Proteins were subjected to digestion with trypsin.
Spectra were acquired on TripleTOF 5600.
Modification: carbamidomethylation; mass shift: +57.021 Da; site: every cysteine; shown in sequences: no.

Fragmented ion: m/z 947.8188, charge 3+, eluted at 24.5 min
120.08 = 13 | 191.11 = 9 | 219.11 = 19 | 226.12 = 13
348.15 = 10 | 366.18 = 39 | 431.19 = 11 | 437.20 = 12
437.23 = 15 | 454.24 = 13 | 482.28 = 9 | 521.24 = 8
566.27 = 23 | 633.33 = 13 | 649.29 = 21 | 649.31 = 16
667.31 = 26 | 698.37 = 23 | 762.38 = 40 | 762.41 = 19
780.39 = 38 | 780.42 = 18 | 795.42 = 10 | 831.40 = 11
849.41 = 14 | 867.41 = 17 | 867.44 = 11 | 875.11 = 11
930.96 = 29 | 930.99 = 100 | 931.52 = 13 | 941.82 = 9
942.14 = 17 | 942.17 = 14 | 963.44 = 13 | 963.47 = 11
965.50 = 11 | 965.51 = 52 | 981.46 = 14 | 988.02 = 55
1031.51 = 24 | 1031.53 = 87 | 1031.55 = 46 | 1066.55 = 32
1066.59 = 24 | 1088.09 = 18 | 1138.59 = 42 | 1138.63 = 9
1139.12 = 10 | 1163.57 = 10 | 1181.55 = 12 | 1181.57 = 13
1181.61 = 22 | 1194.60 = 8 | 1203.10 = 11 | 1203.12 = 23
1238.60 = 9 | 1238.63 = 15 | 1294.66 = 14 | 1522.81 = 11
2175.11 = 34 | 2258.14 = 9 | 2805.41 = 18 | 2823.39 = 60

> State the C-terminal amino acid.
Arginine, symbol R.

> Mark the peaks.
482.28 y4 | 698.37 y6 | 965.51 y9 | 1066.55 y10 | 1181.61 y11 | 1294.66 y12 | 1522.81 y14 | 930.99 y17 2+ | 988.02 y18 2+ | 1031.53 y19 2+ | 2175.11 y20 | 1088.09 y20 2+ | 1138.59 y21 2+ | 1203.12 y22 2+ | 1238.63 y23 2+ | 875.11 y24 3+ | 219.11 b2 | 366.18 b3 | 437.23 b4 | 566.27 b5 | 667.31 b6 | 780.39 b7 | 867.44 b8 | 981.46 b9 | 1163.57 y11-H2O | 2258.14 y21-H2O | 1194.60 y22-NH3 2+ | 649.29 b6-H2O | 762.38 b7-H2O | 849.41 b8-H2O | 963.47 b9-H2O | 191.11 a2 | 941.82 prec-H2O 3+ | 942.14 prec-NH3 3+ | 348.15 int(FAE) | 120.08 imm F

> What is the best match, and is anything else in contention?
AFFAETISNPQIDLLDTPAVSEVAHR
Confidence: 0.99